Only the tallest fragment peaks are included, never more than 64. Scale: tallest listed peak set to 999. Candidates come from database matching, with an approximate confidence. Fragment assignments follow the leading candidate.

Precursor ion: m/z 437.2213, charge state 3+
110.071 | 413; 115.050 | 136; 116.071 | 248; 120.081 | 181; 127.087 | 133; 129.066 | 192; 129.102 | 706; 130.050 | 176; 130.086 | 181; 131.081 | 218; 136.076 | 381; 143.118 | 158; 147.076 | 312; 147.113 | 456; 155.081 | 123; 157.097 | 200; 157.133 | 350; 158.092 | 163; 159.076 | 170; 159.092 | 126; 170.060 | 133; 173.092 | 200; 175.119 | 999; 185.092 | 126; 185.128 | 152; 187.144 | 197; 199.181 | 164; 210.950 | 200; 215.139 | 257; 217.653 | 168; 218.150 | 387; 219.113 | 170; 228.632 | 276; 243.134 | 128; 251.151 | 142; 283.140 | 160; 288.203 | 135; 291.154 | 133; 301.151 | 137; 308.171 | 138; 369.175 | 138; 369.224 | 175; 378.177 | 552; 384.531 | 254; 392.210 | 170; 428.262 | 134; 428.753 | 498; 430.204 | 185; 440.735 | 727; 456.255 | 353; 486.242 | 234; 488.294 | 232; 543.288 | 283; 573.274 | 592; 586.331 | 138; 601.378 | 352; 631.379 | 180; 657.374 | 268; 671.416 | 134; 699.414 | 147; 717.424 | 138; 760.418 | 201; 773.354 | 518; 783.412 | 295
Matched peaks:
| m/z | ion |
|---|---|
| 175.119 | y1 |
| 486.242 | y4 |
| 573.274 | y5 |
| 783.412 | y7 |
| 392.210 | y7^2 |
| 440.735 | y8^2 |
| 384.531 | y11^3 |
| 159.076 | b2 |
| 158.092 | y1-NH3 |
| 131.081 | a2 |
| 369.175 | internal-PSSP |
| 110.071 | Imm-H |
Possible peptides:
1) TGPSSPPLSSSHR | high, 99%
Modified residues: none; Molecular formula: C54H88N18O20; Theoretical neutral mass: 1308.6422 Da; Matched intensity: 27%; Cleavages seen: 6 of 12; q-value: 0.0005; Protein: FOG: FHA domain (A0A0F7SJK8); Position in protein: 153-165; Species: Phaffia rhodozyma; Neutral mass: 1308.642 Da; Order taken from the database: T1-G2, P3-S5, P7-L8, S10-H12

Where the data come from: Sample origin: Phaffia rhodozyma. Experimental condition: strain: CBS 6938; material: cells; time: 12 h culture; extract: K-ε-GG ubiquitin remnant peptide enrichment. Enzyme: trypsin. The fragmentation method was HCD, and the measurements were made on Q Exactive HF-X.